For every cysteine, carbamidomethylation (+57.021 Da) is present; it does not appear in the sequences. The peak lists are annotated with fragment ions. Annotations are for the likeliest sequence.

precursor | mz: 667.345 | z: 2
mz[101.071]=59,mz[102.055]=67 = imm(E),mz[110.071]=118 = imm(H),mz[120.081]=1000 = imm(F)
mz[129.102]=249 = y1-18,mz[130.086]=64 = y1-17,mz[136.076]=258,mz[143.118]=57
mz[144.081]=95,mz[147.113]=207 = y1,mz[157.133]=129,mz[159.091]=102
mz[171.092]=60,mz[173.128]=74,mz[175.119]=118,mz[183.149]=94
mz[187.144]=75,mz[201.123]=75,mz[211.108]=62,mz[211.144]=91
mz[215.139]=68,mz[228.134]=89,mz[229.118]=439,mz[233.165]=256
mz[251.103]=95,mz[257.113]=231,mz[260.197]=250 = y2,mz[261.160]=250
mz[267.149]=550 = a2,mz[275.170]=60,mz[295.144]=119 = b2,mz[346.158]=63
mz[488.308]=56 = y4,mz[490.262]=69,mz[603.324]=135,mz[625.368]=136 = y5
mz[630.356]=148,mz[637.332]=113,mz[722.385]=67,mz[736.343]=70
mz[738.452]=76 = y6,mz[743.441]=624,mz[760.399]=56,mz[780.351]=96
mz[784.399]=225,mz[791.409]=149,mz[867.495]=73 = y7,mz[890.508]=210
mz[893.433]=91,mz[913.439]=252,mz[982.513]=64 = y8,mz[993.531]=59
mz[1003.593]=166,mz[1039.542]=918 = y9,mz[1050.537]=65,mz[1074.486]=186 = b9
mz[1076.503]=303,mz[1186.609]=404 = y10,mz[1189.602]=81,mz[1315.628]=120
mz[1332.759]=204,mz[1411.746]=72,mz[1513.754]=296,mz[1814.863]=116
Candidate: FFGDEIHLDLK (99%)
Chemical formula: C63H92N14O18
Intensity explained: 40%
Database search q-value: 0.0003
Measured neutral mass: 1332.675 Da

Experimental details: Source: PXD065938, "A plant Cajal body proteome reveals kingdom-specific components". The sample originates from Nicotiana benthamiana. Sample details: material: leaf nuclear fractions and isolated Cajal bodies; extract: fluorescence-activated sorted nuclei and particles, crosslink reversed; method: label-free, Orbitrap Exploris 480, top20 HCD; pooled peak list. The digesting enzyme was trypsin. These are deconvoluted peaks, so an ion of higher charge, the precursor included, can appear at its 1+ m/z.